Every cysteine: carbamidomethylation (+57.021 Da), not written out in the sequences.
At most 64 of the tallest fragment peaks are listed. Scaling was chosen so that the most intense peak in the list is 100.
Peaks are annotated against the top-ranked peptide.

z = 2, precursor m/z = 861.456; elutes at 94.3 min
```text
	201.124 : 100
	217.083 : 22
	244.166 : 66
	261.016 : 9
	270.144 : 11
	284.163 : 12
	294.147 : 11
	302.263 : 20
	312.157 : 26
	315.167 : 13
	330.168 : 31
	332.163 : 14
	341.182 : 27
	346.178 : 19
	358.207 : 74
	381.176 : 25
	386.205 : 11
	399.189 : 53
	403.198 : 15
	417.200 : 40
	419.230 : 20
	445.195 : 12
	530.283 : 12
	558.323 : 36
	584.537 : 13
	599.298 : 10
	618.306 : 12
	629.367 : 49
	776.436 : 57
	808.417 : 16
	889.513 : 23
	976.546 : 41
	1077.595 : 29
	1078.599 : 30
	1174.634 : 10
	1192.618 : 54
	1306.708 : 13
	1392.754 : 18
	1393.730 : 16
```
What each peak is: 244.17 [y(2) +PK]; 358.21 [y(3) +N]; 558.32 [y(4) +K(lac)]; 629.37 [y(5) +A]; 776.44 [y(6) +F]; 889.51 [y(7) +L]; 976.55 [y(8) +S]; 1077.60 [y(9) +T]; 1192.62 [y(10) +D]; 1392.75 [y(12) +SL]; 201.12 [b(2) +SL]; 330.17 [b(3) +E]; 417.20 [b(4) +S]; 530.28 [b(5) +L]; 341.18 [y(3)-NH3]; 312.16 [b(3)-H2O]; 399.19 [b(4)-H2O]; 217.08 [internal-ES]; 315.17 [internal-K(lac)N]; 386.21 [internal-AK(lac)N]; 419.23 [internal-FAK(lac)]; 445.20 [internal-ESLD]; 1078.60 [y(9)+i]
Best hit: SLESLDTSLFAK(lac)NPK, 0.75
Measured neutral mass: 1720.897 Da

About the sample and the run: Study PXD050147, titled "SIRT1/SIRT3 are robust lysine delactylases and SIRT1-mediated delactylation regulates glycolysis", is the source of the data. Sample organism: Homo sapiens. Experimental condition: strain: HepG2; material: cells; health: hepatoblastoma; genotype: SIRT1 knockout; extract: lysine lactylation peptide enrichment (pan anti-Kla). The proteins were cleaved with trypsin. Mass spectrometer Q Exactive HF, fragmentation HCD.